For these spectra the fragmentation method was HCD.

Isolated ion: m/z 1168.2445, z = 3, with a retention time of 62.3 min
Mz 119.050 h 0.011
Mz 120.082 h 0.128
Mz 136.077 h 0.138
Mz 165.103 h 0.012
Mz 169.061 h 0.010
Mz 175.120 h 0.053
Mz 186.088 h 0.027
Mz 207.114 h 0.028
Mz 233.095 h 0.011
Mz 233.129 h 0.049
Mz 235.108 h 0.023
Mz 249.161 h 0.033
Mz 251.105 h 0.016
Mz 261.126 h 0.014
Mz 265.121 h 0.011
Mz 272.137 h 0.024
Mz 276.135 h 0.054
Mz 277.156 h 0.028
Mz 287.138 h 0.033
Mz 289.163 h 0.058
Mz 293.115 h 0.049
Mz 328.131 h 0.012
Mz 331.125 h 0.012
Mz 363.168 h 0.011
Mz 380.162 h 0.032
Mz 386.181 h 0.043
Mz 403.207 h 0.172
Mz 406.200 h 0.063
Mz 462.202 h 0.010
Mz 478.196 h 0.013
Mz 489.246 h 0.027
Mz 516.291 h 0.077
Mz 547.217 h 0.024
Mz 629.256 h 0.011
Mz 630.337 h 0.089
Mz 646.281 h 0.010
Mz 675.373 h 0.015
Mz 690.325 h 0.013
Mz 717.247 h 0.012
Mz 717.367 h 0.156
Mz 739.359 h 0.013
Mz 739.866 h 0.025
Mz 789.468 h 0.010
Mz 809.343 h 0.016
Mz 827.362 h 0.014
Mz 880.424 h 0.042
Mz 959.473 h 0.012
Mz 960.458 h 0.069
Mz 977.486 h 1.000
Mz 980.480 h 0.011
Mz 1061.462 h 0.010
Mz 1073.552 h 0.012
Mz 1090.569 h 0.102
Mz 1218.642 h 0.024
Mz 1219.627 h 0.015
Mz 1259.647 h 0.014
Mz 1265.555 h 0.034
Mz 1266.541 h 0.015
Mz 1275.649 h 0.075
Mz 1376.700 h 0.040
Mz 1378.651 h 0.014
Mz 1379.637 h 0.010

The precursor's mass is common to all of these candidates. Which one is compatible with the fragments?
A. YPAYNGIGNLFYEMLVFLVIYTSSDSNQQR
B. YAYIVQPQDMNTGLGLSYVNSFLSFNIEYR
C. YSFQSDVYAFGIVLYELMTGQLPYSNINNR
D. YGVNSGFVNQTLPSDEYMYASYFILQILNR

It is C, YSFQSDVYAFGIVLYELMTGQLPYSNINNR. Compare the matched b and y ions: 2 for A, 4 for B, 17 for C and 2 for D.

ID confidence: near certain
Peak assignments: 120.082 imm(F), 136.077 imm(Y), 175.120 y1, 186.088 internal GQ, 207.114 internal SF-CO, 233.095 b2-H2O, 233.129 internal PY-CO, 235.108 internal SF, 249.161 internal LY-CO, 251.105 b2, 261.126 internal PY, 265.121 internal YE-CO, 272.137 y2-NH3, 276.135 internal FQ, 277.156 internal LY, 287.138 internal TGQ, 289.163 y2, 293.115 internal YE, 331.125 internal QSD, 363.168 internal SFQ, 380.162 b3-H2O, 386.181 y3-NH3, 403.207 y3, 406.200 internal LYE, 462.202 internal PYSN, 478.196 internal FQSD, 489.246 y8++, 516.291 y4, 630.337 y5, 717.367 y6, 809.343 b7-H2O, 827.362 b7, 880.424 y7, 959.473 y8-H2O, 960.458 y8-NH3, 977.486 y8, 1061.462 b9, 1073.552 y9-NH3, 1090.569 y9, 1265.555 b11, 1275.649 y11, 1376.700 y12, 1378.651 b12